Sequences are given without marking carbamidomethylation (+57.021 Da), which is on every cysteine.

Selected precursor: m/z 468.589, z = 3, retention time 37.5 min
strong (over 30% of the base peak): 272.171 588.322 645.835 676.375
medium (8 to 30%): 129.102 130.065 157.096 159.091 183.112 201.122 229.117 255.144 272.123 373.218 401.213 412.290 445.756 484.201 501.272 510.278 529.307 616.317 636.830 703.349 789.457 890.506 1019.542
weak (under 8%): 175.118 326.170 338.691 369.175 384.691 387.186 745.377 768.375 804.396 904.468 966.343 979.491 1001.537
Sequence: IDGVETIFKEPR [0.99]
Modifications: none; Molecular formula: C63H102N16O20; Theoretical neutral mass: 1402.7456 Da; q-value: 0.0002; Residues the ladder does not order: G3-V4
Ion assignments: internal-GV-28 (129.10); internal-GV (157.10); y1 (175.12); a2 (201.12); b2 (229.12); y2-17 (255.14); internal-DGV (272.12); y2 (272.17); y5^2+ (338.69); internal-GVET (387.19); y3 (401.21); y7^2+ (445.76); y8-18^2+ (501.27); y8^2+ (510.28); y4 (529.31); y10^2+ (588.32); y11-18^2+ (636.83); y11^2+ (645.84); y5 (676.38); y6 (789.46); y7 (890.51); y8-18 (1001.54); y8 (1019.54)
Likely also present: KAVLWTSGWTPR [z=3] - y3 (373.22); b4 (412.29); y5 (616.32); y6 (703.35); y7 (804.40)

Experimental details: The sample was taken from Mycolicibacterium smegmatis. Sample details: material: cells; genotype: wild type (untagged); time: stationary phase (24 h); medium: Middlebrook 7H9 with 0.2% glycerol and 0.05% Tween 80; extract: anti-FLAG immunoprecipitation eluate. Digestion of the proteins employed trypsin. Measured on Orbitrap Fusion Lumos (HCD).